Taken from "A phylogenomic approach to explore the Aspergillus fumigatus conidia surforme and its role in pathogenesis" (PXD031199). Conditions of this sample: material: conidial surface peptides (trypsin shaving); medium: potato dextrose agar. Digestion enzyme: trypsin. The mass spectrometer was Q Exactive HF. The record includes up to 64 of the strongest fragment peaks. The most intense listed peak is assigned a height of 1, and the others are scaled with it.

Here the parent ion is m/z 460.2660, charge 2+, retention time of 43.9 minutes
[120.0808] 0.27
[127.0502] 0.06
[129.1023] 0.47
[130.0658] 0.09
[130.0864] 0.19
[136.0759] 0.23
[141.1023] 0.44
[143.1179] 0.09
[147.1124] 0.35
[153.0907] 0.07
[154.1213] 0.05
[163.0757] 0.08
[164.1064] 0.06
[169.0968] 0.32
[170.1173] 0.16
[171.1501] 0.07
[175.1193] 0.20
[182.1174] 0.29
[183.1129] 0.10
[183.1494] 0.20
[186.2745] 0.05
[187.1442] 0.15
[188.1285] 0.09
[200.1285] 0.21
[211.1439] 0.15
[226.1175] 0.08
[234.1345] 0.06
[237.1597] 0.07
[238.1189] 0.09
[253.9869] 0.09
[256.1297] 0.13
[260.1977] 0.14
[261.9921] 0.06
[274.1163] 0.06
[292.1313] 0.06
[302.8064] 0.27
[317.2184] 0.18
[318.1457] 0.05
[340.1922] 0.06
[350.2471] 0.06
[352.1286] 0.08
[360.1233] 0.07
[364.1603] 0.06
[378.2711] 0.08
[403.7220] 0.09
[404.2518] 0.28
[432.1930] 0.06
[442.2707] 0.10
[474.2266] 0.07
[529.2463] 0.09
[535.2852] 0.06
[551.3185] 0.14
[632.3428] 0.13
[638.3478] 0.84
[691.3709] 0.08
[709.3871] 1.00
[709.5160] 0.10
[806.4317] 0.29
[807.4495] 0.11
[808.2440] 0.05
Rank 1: LPASFSGLK [firm, 99%]
Mods: none; Elemental formula: C43H70N10O12; Mass error: -0.0 ppm; Matched intensity: 60%; Bonds covered: 8 of 8; Neutral mass: 918.517 Da; Order not shown by the fragments: none
Fragment matches: {"147.1124": "y1", "260.1977": "y2", "317.2184": "y3", "404.2518": "y4", "551.3185": "y5", "638.3478": "y6", "709.3871": "y7", "806.4317": "y8", "403.7220": "y8^2", "211.1439": "b2", "129.1023": "y1-18", "130.0864": "y1-17", "691.3709": "y7-18", "183.1494": "a2", "141.1023": "PA-28 internal", "169.0968": "PA internal", "238.1189": "PAS-18 internal", "256.1297": "PAS internal", "274.1163": "FSG-18 internal", "292.1313": "FSG internal", "120.0808": "imm. F"}